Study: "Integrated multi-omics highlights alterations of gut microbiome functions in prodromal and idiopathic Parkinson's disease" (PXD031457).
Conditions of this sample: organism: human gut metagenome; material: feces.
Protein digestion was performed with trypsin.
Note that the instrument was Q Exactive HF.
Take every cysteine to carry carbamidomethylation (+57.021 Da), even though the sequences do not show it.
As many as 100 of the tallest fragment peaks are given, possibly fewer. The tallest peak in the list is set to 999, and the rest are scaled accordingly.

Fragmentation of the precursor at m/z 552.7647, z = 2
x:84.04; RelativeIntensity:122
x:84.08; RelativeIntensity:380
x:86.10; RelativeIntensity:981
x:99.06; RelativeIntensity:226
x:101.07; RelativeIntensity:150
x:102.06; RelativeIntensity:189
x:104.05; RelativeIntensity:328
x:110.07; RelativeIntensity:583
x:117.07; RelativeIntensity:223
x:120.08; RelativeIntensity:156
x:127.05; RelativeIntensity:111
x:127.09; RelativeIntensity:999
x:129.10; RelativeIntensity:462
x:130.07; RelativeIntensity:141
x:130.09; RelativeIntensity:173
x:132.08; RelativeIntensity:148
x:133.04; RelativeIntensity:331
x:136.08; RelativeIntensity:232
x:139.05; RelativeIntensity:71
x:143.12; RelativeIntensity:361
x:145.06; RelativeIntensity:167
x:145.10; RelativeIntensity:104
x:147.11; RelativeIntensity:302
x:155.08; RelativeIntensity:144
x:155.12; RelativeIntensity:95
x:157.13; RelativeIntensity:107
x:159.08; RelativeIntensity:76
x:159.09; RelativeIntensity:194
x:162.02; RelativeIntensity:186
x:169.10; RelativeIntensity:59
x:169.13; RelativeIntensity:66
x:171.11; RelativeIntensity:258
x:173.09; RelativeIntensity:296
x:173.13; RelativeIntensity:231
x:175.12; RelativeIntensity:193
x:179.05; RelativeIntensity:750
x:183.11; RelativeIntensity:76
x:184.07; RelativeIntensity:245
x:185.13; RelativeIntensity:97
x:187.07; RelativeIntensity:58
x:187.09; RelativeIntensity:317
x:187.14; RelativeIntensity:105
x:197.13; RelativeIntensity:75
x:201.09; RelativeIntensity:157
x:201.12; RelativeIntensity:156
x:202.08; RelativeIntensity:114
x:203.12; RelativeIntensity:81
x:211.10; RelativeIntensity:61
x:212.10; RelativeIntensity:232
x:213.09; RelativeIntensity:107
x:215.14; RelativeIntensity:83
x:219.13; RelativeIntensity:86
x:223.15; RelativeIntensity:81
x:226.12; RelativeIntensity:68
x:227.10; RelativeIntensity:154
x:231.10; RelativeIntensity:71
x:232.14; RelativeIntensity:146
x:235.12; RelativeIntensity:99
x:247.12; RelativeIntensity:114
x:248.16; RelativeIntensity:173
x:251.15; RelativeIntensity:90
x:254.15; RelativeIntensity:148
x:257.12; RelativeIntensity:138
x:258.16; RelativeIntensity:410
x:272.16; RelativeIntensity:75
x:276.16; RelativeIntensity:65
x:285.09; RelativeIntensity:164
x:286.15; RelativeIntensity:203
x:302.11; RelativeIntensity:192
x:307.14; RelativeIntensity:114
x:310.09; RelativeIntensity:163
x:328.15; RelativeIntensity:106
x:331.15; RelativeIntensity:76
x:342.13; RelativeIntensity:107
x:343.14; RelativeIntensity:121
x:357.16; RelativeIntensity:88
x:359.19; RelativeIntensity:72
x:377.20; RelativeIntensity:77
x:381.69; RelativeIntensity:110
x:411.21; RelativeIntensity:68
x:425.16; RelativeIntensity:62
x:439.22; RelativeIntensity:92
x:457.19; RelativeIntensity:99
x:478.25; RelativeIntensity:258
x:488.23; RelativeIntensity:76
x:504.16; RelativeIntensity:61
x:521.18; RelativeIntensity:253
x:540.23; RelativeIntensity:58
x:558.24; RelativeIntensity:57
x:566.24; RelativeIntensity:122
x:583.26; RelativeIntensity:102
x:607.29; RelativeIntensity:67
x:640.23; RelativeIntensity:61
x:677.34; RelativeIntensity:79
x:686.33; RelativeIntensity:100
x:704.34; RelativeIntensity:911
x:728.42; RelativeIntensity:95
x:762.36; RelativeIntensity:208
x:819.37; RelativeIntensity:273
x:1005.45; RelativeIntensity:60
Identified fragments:
84.04 immonium E-H2O
84.08 immonium K-NH3
102.06 immonium E
129.10 y1-H2O
130.09 y1-NH3
147.11 y1
159.09 immonium W
248.16 y2
258.16 a2
286.15 b2
359.19 y3-H2O
377.20 y3
478.25 y4
607.29 y5
686.33 y6-H2O
704.34 y6
819.37 y7
1005.45 y8
Proposed sequence: VWDPETETK (confidence 99%)
Modifications: none; Error: +1.2 ppm; Cleavages seen: 8 of 8; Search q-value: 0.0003; Measured neutral mass: 1103.515 Da